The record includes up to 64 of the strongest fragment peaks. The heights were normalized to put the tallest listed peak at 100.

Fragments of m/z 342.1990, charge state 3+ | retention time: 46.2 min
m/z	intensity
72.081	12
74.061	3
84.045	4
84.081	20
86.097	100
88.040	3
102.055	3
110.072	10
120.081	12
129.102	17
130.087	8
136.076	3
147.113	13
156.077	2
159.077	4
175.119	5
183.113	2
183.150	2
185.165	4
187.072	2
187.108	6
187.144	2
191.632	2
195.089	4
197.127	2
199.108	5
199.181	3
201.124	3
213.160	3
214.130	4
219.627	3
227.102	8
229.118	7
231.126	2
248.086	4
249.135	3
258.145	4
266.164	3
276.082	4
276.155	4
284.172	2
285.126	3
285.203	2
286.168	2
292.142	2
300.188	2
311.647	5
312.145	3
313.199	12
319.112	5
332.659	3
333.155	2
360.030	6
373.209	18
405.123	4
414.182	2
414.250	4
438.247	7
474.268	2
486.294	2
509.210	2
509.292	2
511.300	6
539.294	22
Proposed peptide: GRVPELPEK 99%
Modified residues: none
Monoisotopic mass: 1023.5713 Da
Precursor error: +3.8 ppm
Bonds covered: 6 of 8
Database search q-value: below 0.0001
Protein: Zinc finger CCCH domain-containing protein 13 (ZC3H13, Q5T200)
Neutral mass: 1023.575 Da
Assigned peaks:
72.081	12	V immonium
74.061	3	y_1++
84.045	4	E-H2O immonium
84.081	20	K-NH3 immonium
86.097	100	L/I immonium
88.040	3	?
102.055	3	E immonium
110.072	10	?
120.081	12	?
129.102	17	y_1-H2O
130.087	8	y_1-NH3
136.076	3	?
147.113	13	y_1
156.077	2	?
159.077	4	?
175.119	5	?
183.113	2	?
183.150	2	?
185.165	4	?
187.072	2	?
187.108	6	y_3++
187.144	2	?
191.632	2	?
195.089	4	?
197.127	2	internal VP
199.108	5	internal PE-CO
199.181	3	?
201.124	3	?
213.160	3	?
214.130	4	b_2
219.627	3	?
227.102	8	internal PE
229.118	7	?
231.126	2	?
248.086	4	?
249.135	3	?
258.145	4	y_2-H2O
266.164	3	?
276.082	4	?
276.155	4	y_2
284.172	2	?
285.126	3	?
285.203	2	a_3
286.168	2	?
292.142	2	?
300.188	2	?
311.647	5	?
312.145	3	?
313.199	12	b_3
319.112	5	?
332.659	3	?
333.155	2	?
360.030	6	?
373.209	18	y_3
405.123	4	?
414.182	2	?
414.250	4	?
438.247	7	?
474.268	2	?
486.294	2	y_4
509.210	2	?
509.292	2	?
511.300	6	a_5
539.294	22	b_5

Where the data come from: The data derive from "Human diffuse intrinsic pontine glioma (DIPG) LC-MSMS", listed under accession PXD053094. The sample was obtained from Homo sapiens. Sample conditions: material: anti-Flag immunoprecipitate from whole-cell lysate; extract: Flag affinity pull-down, SDS-PAGE gel bands. Proteolytic enzyme: trypsin. Peptides were fragmented with HCD and the spectra were recorded on Q Exactive HF.